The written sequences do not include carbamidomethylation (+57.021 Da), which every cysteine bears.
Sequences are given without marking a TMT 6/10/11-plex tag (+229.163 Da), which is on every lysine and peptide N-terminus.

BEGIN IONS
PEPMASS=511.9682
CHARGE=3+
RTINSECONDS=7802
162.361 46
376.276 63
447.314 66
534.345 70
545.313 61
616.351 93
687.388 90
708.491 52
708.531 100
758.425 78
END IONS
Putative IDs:
#1 SVEAAAELSAK, probability 0.99
Chemical formula: C61[13C]8H118N14[15N]2O22; Precursor mass error: +0.8 ppm; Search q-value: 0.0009; Protein: Parathymosin (Ptms, Q9D0J8); Organism: Mus musculus; Measured neutral mass: 1532.883 Da
Fragment assignments: y1 376.28 | y2 447.31 | y3 534.35 | b3 545.31 | b4 616.35 | b5 687.39 | b6 758.43

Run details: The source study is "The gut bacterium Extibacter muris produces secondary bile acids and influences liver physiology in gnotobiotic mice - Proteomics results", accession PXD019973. This one is from Mus musculus. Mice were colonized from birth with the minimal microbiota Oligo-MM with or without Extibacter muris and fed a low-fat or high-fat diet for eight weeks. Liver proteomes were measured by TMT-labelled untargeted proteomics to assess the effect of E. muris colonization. Experimental condition: material: liver. The proteins had been digested by trypsin. Spectrometer: Q Exactive HF.